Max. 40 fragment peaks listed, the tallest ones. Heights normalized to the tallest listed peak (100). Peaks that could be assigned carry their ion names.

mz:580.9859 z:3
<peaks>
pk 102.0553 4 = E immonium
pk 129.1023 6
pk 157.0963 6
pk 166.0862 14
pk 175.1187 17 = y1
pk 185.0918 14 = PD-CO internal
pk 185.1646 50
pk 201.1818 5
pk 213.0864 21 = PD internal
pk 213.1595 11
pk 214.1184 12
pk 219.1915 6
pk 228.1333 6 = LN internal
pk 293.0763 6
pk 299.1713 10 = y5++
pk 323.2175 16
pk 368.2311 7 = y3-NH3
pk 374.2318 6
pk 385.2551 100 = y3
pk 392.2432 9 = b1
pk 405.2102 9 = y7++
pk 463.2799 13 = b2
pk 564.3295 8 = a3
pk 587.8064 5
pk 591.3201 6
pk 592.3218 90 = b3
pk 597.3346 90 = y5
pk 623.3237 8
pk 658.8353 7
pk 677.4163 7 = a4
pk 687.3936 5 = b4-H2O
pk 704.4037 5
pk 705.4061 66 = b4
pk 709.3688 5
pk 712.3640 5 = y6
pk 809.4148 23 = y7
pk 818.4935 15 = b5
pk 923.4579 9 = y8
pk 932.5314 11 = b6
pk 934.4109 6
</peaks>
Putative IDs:
#1 [+304.2054]-SAELLNPDPDPIR (prob. 99%)
Modifications: an iTRAQ 8-plex tag on the N-terminus
Chemical formula: C69[13C]7H125N20[15N]O25
Explained intensity: 75%
Backbone bonds with an ion: 10 of 12
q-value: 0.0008
Observed mass: 1739.936 Da
Stretches of unproven order: P9-D10, P11-I12

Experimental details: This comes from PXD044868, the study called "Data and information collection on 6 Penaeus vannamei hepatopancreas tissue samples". Derived from Penaeus vannamei. Conditions of this sample: material: hepatopancreas; treatment: white spot syndrome virus infection; time: 12 h post infection. The protease used was trypsin. Spectrometer: Q Exactive HF.